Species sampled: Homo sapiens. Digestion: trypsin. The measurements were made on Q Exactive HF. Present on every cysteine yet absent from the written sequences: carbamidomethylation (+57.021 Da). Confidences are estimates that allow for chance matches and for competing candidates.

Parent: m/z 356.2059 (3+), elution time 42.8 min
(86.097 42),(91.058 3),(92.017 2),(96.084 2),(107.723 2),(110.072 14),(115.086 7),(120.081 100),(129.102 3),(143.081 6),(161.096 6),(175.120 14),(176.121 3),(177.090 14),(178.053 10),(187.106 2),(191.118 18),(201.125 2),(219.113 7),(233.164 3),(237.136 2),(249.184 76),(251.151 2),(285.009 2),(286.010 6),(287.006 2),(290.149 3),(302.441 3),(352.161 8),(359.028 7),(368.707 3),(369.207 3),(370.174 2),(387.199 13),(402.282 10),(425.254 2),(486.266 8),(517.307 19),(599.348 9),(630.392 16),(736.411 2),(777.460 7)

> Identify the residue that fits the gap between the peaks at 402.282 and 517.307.
Measured gap 115.025 versus residue mass 115.027: a match to aspartate (D).

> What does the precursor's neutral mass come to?
Neutral mass = 3 × (m/z − 1.00728) = 1065.596 Da.

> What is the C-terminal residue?
It is arginine (R).

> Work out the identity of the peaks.
175.120 -> y1, 402.282 -> y3, 517.307 -> y4, 630.392 -> y5, 777.460 -> y6, 219.113 -> b2, 290.149 -> b3, 191.118 -> a2, 115.086 -> int. AA-CO, 143.081 -> int. AA, 86.097 -> immonium L/I, 120.081 -> immonium F, 176.121 -> y1 isotope

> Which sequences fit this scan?
FAAFIDKVR
Reliability: 99%
Likely also present: IDVHLVPDR [z=3] - 387.199 -> y3, 486.266 -> y4, 599.348 -> y5, 736.411 -> y6